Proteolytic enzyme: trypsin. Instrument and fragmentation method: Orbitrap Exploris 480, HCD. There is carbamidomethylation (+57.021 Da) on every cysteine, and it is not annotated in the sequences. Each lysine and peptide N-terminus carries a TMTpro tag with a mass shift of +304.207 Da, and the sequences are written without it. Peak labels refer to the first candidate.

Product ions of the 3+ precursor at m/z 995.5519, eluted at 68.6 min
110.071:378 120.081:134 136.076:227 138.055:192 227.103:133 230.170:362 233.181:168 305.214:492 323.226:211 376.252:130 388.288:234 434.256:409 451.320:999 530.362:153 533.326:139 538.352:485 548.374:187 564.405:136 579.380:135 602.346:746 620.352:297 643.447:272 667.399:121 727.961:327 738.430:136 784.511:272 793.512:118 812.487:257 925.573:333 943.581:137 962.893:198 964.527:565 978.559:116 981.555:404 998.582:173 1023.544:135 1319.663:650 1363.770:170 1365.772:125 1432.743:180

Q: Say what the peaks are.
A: int(PE) (227.103), cleaved tag (305.214), b1 (434.256), y1 (451.320), int(PK) (530.362), b2 (533.326), y2 (538.352), b3-H3PO4 (602.346), int(LPK) (643.447), y3 (667.399), b8-H3PO4++ (727.961), y4 (738.430), b9-H3PO4++ (784.511), b5-H3PO4 (812.487), b6-H3PO4 (925.573), parent-H3PO4+++ (962.893), y6 (964.527), y12++ (981.555), int(PKLPEE) (998.582), b6 (1023.544), y9 (1319.663), y10 (1432.743)

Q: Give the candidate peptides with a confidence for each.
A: EVS[Phospho]PLLPKLPEEPEAESK
Confidence: 0.99

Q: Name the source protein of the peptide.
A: Zinc finger homeobox protein 3 (ZFHX3, Q15911), residues 3430 to 3447.

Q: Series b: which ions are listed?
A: b1, b2 and b6.

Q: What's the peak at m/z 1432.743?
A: m/z: 1432.743 | Ion: y10 | Description: the last 10 residues (LPEEPEAESK), charge 1+

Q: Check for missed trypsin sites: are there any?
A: Yes, 1; the enzyme did not cut after K8.